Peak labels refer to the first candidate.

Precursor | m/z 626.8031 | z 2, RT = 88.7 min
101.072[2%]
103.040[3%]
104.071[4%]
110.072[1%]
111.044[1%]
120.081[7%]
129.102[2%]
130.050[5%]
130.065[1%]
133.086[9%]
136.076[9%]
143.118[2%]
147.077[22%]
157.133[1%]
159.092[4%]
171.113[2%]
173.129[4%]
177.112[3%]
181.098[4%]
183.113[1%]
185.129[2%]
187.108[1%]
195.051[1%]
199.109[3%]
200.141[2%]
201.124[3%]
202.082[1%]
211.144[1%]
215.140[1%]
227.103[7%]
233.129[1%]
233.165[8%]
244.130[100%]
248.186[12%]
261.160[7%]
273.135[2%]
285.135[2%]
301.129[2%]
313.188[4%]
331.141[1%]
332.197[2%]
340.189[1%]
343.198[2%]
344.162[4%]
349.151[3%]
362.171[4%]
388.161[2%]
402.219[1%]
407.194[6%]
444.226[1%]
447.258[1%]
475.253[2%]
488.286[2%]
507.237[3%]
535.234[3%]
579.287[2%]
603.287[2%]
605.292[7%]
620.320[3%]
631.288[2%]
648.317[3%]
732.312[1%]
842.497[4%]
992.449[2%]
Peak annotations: imm Q 101.072, imm F 120.081, y1-17 130.050, imm Y 136.076, y1 147.077, imm W 159.092, int(PT-28) 171.113, int(PT-18) 181.098, int(PT) 199.109, int(SN) 202.082, y2-17 227.103, a2 233.165, y2 244.130, b2 261.160, int(NW-28) 273.135, int(NW) 301.129, int(FSN-18) 331.141, int(PTY-18) 344.162, int(FSN) 349.151, int(PTY) 362.171, int(SNW) 388.161, y3 407.194, b4-18 444.226, int(FSNW) 535.234, y5 605.292, a5 620.320, b5-17 631.288, b5 648.317, y8 992.449
Peptide: IFSNWPTYPQ
Posterior probability: 99%
PTMs: none
Formula: C61H81N13O16
Backbone bonds with an ion: 5 of 9
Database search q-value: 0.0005
Protein match: Thioredoxin domain-containing protein (AXG93_17s1020, A0A176VHX6)
Position in protein: 220-229
Protein's organism: Marchantia polymorpha
Observed mass: 1251.592 Da
Termini: one end was not made by the enzyme

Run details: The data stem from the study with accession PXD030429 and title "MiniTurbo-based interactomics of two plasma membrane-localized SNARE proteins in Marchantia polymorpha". Sampled organism(s): Marchantia polymorpha. Enzymatic digestion was performed using trypsin. How were the spectra acquired? On Q Exactive, using HCD.